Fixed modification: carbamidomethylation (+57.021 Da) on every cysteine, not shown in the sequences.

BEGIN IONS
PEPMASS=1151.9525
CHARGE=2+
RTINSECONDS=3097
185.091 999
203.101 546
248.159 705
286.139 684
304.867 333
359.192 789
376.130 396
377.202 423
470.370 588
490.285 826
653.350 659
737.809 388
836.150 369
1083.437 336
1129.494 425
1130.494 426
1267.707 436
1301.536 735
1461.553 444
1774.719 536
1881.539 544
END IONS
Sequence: TTTTCNYCGDGCQMYLETK
Estimated confidence: 90%
Theoretical neutral mass: 2301.9010 Da | Matched intensity: 66% | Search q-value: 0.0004 | Measured neutral mass: 2301.890 Da
Annotation: 185.091 = b2-H2O+ | 203.101 = b2+ | 248.159 = y2+ | 286.139 = b3-H2O+ | 359.192 = y3-H2O+ | 377.202 = y3+ | 490.285 = y4+ | 653.350 = y5+ | 1129.494 = y9+ | 1130.494 = y9+ M+1 | 1301.536 = y11+ | 1461.553 = y12+

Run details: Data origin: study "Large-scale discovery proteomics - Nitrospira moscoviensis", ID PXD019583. This one is from Nitrospira moscoviensis. Sample conditions: run type: fraction series; strain: M-1; genome: NZ_CP011801.1; material: cells; medium: NOB mineral salts medium with nitrite; setting: membrane bioreactor, steady state; extract: soluble protein fraction, high pH reversed-phase fractionated; fraction: high pH fraction 3. The sample was digested using trypsin. Source instrument: Q Exactive.